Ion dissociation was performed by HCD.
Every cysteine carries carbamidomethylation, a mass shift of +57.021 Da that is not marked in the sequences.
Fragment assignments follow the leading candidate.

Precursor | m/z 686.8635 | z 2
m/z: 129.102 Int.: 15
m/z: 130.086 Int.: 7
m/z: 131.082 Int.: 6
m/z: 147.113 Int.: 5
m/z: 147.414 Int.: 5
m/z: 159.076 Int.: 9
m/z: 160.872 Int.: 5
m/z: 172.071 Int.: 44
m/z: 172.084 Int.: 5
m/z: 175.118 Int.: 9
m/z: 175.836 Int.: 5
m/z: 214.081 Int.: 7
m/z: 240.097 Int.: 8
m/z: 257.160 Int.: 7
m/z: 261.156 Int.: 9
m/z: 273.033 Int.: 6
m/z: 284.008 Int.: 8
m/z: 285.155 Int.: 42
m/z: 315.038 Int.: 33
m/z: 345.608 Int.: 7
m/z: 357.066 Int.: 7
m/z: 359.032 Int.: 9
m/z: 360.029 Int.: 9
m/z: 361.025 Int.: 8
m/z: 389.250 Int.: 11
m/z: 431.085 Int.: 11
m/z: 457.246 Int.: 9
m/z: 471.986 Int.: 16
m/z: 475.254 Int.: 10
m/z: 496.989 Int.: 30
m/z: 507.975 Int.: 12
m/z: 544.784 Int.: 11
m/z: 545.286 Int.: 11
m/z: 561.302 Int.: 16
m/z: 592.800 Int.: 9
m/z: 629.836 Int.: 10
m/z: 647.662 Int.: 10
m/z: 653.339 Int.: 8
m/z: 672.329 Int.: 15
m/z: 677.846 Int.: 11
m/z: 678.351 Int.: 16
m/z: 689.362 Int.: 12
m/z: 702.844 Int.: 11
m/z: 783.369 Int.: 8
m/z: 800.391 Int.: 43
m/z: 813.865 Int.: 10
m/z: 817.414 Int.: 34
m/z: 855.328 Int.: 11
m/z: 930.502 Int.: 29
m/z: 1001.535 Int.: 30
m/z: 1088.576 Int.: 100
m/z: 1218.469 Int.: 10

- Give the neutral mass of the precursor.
  Evaluating 2 × (m/z − 1.00728) gives 1371.712 Da.

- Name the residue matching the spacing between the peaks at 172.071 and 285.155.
  They sit 113.084 apart, and that matches leucine or isoleucine (L/I) (residue mass 113.084).

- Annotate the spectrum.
  y10+ at 1088.576, b2+ at 172.071, y7-NH3+ at 800.391, b3+ at 285.155, y7+ at 817.414, y9+ at 1001.535, y8+ at 930.502, parent-NH3++ at 678.351, y5+ at 561.302, y1-H2O+ at 129.102, y6-NH3+ at 672.329, y6+ at 689.362, y3+ at 389.250, parent-H2O++ at 677.846, y10++ iso1 at 545.286, y10++ at 544.784, y12++ at 629.836, internal SA at 159.076, y8-NH3++ at 457.246, y2+ at 261.156, y1-NH3+ at 130.086, a3+ at 257.160, internal SA-CO at 131.082, y1+ at 147.113

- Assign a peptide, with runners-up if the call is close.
  #1 NGISAIQQGDKNK: 99%

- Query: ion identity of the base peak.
  m/z 1088.576: y10+, the last 10 residues (SAIQQGDKNK), charge 1+.

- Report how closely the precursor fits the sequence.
  Calculation gives m/z 686.8626, hence an error of +1.3 ppm.

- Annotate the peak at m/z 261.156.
  m/z 261.156 is y2+: the last 2 residues (NK), charge 1+.

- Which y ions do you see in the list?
  y1, y2, y3, y5, y6, y7, y8, y9, y10 and y12.